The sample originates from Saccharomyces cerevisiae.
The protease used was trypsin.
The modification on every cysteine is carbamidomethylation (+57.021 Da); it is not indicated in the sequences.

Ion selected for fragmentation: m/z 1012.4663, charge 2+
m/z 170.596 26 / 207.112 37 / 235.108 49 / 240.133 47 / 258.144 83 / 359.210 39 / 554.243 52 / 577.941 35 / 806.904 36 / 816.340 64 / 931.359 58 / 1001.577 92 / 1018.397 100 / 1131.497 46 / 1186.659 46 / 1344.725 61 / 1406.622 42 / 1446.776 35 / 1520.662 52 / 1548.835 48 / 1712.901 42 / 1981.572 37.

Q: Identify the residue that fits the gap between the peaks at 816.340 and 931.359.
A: Difference 115.019, in line with aspartate (D) (residue mass 115.027).

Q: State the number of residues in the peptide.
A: The peptide is 17 residues long.

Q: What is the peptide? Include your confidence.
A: GLSFVNFQLSDFDDYEK
Assignment confidence: 0.99

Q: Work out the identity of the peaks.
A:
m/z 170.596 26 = unknown / 207.112 37 = SF-CO internal / 235.108 49 = SF internal / 240.133 47 = b3-H2O / 258.144 83 = b3 / 359.210 39 = unknown / 554.243 52 = y4 / 577.941 35 = unknown / 806.904 36 = unknown / 816.340 64 = y6 / 931.359 58 = y7 / 1001.577 92 = unknown / 1018.397 100 = y8 / 1131.497 46 = y9 / 1186.659 46 = unknown / 1344.725 61 = unknown / 1406.622 42 = y11 / 1446.776 35 = unknown / 1520.662 52 = y12 / 1548.835 48 = unknown / 1712.901 42 = unknown / 1981.572 37 = unknown.

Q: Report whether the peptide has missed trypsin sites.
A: Missed cleavages: none.